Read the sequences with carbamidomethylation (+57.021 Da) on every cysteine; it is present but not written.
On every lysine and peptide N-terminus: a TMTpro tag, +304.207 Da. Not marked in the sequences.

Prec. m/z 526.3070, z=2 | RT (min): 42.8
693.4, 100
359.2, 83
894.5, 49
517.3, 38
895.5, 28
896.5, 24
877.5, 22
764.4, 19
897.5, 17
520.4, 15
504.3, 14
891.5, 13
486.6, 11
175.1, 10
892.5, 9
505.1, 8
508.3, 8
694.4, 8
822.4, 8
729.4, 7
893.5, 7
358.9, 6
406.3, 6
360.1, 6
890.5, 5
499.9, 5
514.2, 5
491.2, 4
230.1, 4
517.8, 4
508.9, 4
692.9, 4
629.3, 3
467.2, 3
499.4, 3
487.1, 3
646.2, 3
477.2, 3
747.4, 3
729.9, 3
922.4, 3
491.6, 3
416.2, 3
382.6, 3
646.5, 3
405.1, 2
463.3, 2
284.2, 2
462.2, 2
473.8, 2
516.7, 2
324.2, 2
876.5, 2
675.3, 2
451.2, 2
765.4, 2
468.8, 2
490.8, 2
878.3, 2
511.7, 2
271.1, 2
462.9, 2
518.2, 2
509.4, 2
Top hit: TATDALR
Confidence in the match: 99%
Elemental formula: C38[13C]7H79N11[15N]2O15
Calculated mass: 1050.5994 Da
Mass error: +0.0 ppm
Protein: Putative LuxAB-like protein (Oxygenase) (KY5_2964c, A0A291Q8M7)
Residues: 45-51
Species: Streptomyces formicae
Measured neutral mass: 1050.599 Da
Order not fixed by the main ion series: T3-D4
Peak labels:
175.1	y1+
359.2	y3+
360.1	y3+ iso1
406.3	b1+
477.2	b2+
517.3	precursor-H2O++
675.3	b4-H2O+
693.4	b4+
694.4	b4+ iso1
764.4	b5+
765.4	b5+ iso1
877.5	b6+

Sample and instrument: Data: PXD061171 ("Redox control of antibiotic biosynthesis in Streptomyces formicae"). In terms of species, the sample is from Streptomyces formicae. Sample conditions: material: whole-cell biomass; medium: SFM agar; time: 5 days growth. Digestion enzyme: trypsin. Mass spectrometer Orbitrap Eclipse, fragmentation CID. Fragments were measured at unit resolution, so match them within 0.5 m/z.